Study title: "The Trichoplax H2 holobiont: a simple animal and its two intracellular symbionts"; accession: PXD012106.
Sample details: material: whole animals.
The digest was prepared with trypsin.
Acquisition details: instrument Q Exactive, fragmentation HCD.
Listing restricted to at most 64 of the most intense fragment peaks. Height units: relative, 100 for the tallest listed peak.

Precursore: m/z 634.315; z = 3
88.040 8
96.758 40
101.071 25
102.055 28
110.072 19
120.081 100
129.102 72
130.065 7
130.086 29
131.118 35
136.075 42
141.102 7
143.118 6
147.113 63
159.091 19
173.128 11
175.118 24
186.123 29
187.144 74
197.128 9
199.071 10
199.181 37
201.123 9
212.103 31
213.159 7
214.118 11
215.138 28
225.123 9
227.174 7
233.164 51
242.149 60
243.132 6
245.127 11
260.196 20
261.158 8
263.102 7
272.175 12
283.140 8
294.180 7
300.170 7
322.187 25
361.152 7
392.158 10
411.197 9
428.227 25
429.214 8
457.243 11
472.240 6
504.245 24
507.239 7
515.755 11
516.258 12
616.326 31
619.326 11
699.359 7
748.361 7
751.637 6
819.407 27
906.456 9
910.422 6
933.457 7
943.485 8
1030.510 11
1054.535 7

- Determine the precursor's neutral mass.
  First m/z − 1.00728, then × 3: 1899.923 Da.

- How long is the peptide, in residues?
  It has 16 residues.

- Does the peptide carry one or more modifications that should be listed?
  No modification to report.

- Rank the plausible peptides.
  IQWLESNPNAETEELK [99%]

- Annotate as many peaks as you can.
  101.071 is Q immonium | 102.055 is E immonium | 129.102 is y(1)-H2O | 130.086 is y(1)-NH3 | 147.113 is y(1) | 159.091 is W immonium | 225.123 is b(2)-NH3 | 242.149 is b(2) | 260.196 is y(2) | 283.140 is internal PNA | 411.197 is b(3)-NH3 | 428.227 is b(3) | 429.214 is internal WLE | 507.239 is y(9)-NH3++ | 515.755 is y(9)++ | 516.258 is y(9)++ M+1 | 619.326 is y(5) | 748.361 is y(6) | 819.407 is y(7) | 933.457 is y(8) | 1030.510 is y(9)